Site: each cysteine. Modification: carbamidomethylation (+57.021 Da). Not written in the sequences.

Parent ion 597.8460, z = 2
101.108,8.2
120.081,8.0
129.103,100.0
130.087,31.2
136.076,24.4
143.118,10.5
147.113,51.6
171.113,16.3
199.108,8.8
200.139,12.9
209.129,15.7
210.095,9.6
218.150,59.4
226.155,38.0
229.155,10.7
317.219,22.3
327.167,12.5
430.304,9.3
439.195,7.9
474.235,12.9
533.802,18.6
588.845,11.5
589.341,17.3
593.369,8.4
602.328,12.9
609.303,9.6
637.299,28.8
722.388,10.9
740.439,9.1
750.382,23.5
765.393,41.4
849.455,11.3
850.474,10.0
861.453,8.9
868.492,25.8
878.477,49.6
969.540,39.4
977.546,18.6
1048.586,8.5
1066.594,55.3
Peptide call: KPTGAFYIVAK
Reliability: 0.99
PTMs: none
Monoisotopic mass: 1193.6808 Da
Precursor error: -2.8 ppm
Intensity explained: 90%
Organism: Clostridioides difficile
Peak labels: 101.108 (a1), 120.081 (imm F), 129.103 (y1-H2O), 130.087 (y1-NH3), 136.076 (imm Y), 143.118 (internal-VA-CO), 147.113 (y1), 171.113 (internal-VA), 199.108 (internal-PT), 200.139 (y2-H2O), 209.129 (b2-NH3), 218.150 (y2), 226.155 (b2), 317.219 (y3), 327.167 (internal-PTGA), 430.304 (y4), 439.195 (internal-GAFY), 474.235 (internal-PTGAF), 533.802 (y10^2), 588.845 (parent-H2O^2), 589.341 (parent-NH3^2), 593.369 (y5), 602.328 (b6), 637.299 (internal-PTGAFY), 740.439 (y6), 765.393 (b7), 861.453 (b8-NH3), 868.492 (y8), 878.477 (b8), 969.540 (y9), 977.546 (b9), 1048.586 (b10), 1066.594 (y10)

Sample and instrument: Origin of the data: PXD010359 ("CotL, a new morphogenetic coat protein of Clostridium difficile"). The biological material was derived from Clostridioides difficile 630. The sample: strain: 630; material: spores; extract: total spore proteins, urea 8 M. Enzyme used for proteolysis: trypsin. Spectra were acquired by HCD fragmentation; the instrument was Q Exactive HF.